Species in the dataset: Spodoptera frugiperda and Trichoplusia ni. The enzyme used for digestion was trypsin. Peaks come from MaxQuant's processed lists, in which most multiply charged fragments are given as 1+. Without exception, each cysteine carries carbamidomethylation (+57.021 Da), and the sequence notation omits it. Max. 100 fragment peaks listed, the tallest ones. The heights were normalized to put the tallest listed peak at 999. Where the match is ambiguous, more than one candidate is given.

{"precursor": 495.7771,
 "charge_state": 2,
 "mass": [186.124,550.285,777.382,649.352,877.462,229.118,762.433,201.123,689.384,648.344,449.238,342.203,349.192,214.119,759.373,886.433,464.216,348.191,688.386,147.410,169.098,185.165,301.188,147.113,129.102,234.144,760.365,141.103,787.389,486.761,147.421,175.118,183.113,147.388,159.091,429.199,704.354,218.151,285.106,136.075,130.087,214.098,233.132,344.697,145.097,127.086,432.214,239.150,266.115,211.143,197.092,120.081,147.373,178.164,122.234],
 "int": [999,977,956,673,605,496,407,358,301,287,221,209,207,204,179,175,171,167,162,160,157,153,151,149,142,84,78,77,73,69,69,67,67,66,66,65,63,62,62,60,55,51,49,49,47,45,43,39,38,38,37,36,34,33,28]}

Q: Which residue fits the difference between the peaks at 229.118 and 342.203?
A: The two peaks differ by 113.085; this matches leucine or isoleucine (L/I), residue mass 113.084.

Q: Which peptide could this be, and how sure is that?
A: LDLVTTNSK (secure, 99%)

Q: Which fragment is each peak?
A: y1 (147.11); y2 (234.14); y3 (348.19); y4 (449.24); y5 (550.29); y6 (649.35); y7 (762.43); y8 (877.46); b2 (229.12); b3 (342.20); y1-H2O (129.10); y1-NH3 (130.09); y4-NH3 (432.21); a2 (201.12)

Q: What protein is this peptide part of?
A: Methionyl-tRNA formyltransferase, mitochondrial (LOC113500919, A0A7E5WAJ9, Trichoplusia ni), residues 65 to 73.

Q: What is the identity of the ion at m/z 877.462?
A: The signal at m/z 877.462 is annotated y8: the last 8 residues (DLVTTNSK), charge 1+.

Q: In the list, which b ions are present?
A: b2 and b3.